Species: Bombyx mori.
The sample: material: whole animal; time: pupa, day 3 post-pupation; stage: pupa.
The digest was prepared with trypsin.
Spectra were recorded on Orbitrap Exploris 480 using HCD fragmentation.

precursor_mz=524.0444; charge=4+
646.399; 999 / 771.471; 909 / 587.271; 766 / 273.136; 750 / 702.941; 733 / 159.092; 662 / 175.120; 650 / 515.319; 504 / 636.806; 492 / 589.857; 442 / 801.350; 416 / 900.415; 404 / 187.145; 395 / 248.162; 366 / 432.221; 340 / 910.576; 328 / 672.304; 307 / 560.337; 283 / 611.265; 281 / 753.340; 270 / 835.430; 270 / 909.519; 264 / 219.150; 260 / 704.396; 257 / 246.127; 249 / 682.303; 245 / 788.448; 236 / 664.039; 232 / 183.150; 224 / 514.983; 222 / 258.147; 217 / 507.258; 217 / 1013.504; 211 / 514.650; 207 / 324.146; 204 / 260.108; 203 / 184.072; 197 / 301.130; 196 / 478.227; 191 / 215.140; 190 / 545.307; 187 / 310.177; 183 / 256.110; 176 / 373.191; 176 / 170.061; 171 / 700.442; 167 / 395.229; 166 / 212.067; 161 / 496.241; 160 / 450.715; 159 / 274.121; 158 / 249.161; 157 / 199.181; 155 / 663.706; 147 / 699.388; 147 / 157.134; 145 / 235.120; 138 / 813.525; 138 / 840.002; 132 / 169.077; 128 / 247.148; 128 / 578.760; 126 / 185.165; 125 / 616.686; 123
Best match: NNWHHIIIRPIGPLQER
Match probability: 99%
Alternatives: none close
PTMs: none; Formula: C95H149N31O23; Calculated mass: 2092.1443 Da; Precursor mass error: +2.0 ppm; Matched intensity: 34%; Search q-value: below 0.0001; From protein: Peptidase S1 domain-containing protein (A0A8R2AHA7); Protein's organism: Bombyx mori; Measured neutral mass: 2092.148 Da; Order taken from the database: N1-W3, I8-R9, P10-I11, G12-P13, Q15-E16
Peak labels:
- 159.092: imm(W)
- 175.120: y1
- 212.067: b2-NH3
- 432.221: y3
- 514.650: y13^3
- 514.983: y13^3 13C
- 545.307: y4
- 560.337: y14^3
- 589.857: y10^2
- 646.399: y11^2
- 699.388: y6
- 702.941: y12^2
- 771.471: y13^2
- 840.002: y14^2
- 909.519: y8